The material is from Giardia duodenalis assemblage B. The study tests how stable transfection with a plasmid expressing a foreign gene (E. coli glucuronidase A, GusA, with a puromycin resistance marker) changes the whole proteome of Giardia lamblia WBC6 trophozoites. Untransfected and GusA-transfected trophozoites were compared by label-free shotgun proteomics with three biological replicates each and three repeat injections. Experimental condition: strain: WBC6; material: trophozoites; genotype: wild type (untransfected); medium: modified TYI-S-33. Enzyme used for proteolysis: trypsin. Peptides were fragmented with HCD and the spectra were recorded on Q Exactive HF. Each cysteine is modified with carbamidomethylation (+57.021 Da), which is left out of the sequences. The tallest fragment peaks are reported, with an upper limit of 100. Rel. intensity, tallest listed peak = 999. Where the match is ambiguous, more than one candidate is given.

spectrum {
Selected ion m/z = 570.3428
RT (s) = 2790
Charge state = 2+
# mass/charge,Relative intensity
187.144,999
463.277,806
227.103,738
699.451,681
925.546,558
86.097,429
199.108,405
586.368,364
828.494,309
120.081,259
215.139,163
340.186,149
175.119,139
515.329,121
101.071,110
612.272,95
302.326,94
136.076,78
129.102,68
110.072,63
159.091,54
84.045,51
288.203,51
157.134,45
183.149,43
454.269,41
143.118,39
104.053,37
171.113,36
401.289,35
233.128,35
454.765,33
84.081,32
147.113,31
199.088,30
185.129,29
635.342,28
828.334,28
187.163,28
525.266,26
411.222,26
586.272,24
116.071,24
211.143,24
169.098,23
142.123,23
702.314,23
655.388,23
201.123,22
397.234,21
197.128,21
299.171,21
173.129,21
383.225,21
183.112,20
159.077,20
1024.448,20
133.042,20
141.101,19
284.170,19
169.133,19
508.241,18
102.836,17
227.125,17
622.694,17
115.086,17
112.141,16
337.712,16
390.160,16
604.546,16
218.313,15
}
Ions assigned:
- y1 +R, 175.119
- y2 +L, 288.203
- y3 +I, 401.289
- y4 +N, 515.329
- y5 +A, 586.368
- y6 +I, 699.451
- y7 +E, 828.494
- y8 +P, 925.546
- y8^2+, 463.277
- b2 +TI, 215.139
- y8-H2O^2+, 454.269
- y8-NH3^2+, 454.765
- b2-H2O, 197.128
- a2, 187.144
- internal IA-CO, 157.134
- internal IP-CO, 183.149
- internal IA, 185.129
- internal PE-CO, 199.108
- internal IP, 211.143
- internal PE, 227.103
- internal IAN, 299.171
- internal IPE, 340.186
- internal PEIA, 411.222
- internal PEIAN, 525.266
- imm(E-H2O), 84.045
- imm(L/I), 86.097
First choice: TIPEIANILR
Assignment confidence: 0.99
Mods: none
Share of listed intensity explained: 79%
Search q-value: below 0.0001
Residues whose order the peaks leave open: T1-I2